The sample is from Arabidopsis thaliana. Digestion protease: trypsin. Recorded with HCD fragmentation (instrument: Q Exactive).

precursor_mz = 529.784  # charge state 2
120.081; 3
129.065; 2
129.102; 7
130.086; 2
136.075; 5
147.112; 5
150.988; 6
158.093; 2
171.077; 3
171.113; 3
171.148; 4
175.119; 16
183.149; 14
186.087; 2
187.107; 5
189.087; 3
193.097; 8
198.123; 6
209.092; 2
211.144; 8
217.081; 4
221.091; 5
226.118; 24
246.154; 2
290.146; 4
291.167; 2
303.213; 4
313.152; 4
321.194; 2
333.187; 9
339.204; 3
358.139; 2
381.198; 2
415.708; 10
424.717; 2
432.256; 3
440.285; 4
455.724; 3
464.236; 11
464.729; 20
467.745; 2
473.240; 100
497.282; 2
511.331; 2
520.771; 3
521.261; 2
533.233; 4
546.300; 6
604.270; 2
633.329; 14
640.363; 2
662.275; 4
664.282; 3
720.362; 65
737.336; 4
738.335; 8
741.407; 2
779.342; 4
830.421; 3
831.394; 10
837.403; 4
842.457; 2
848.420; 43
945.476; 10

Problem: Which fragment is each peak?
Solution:
ion	m/z
y1	175.119
y2	246.154
y3	333.187
y4	432.256
y5	546.300
y6	633.329
y7	720.362
y8	848.420
y8(2+)	424.717
y9	945.476
y9(2+)	473.240
b2	211.144
b3	339.204
y1-17	158.093
y8-17	831.394
y8-18(2+)	415.708
y9-18(2+)	464.236
y9-17(2+)	464.729
b3-18	321.194
a2	183.149
internal-VS	187.107
internal-PQ-28	198.123
internal-PQ	226.118
internal-PQS	313.152

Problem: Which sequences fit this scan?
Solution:
* LPQSSNVSAR (confidence 99%)

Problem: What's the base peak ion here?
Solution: Peak m/z 473.240 -> y9(2+): the last 9 residues (PQSSNVSAR), charge 2+.

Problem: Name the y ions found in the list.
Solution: y1, y2, y3, y4, y5, y6, y7, y8 and y9.

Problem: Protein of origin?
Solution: Glutamyl-tRNA reductase 1, chloroplastic (HEMA1, P42804), residues 271 to 280; number of other genes with the same peptide: 2.